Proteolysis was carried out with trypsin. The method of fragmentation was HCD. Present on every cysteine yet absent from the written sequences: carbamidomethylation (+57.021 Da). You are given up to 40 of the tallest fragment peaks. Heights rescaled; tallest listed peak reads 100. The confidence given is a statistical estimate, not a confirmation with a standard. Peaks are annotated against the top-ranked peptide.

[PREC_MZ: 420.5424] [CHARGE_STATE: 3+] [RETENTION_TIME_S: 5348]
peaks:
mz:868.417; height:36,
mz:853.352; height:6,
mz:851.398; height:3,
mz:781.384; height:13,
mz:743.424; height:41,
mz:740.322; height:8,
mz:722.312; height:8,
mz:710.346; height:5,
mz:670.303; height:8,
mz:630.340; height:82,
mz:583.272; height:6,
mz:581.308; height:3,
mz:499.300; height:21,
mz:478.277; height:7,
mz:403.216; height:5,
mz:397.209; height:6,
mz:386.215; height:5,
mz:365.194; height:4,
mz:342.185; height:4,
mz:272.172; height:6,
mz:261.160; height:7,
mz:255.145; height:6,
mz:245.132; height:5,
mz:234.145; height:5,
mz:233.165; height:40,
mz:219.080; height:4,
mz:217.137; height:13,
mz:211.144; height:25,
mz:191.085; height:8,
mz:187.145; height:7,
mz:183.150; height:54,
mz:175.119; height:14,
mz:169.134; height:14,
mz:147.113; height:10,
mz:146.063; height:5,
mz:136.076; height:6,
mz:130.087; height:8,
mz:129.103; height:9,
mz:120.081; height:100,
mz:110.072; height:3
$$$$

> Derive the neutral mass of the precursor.
The m/z less the proton mass (1.00728), all multiplied by 3, is 1258.605 Da.

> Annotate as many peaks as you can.
120.081 immonium F | 233.165 a_2 | 868.417 y_7 | 781.384 y_6 | 147.113 y_1 | 129.103 y_1-H2O | 130.087 y_1-NH3 | 261.160 b_2 | 136.076 immonium Y | 710.346 y_5 | 851.398 y_7-NH3 | 581.308 y_4

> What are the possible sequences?
1. FLMSAERYDK, 99%

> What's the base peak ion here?
That's immonium F at m/z 120.081, in other words the immonium ion of phenylalanine.

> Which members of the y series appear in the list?
y1, y4, y5, y6 and y7.

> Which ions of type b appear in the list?
b2.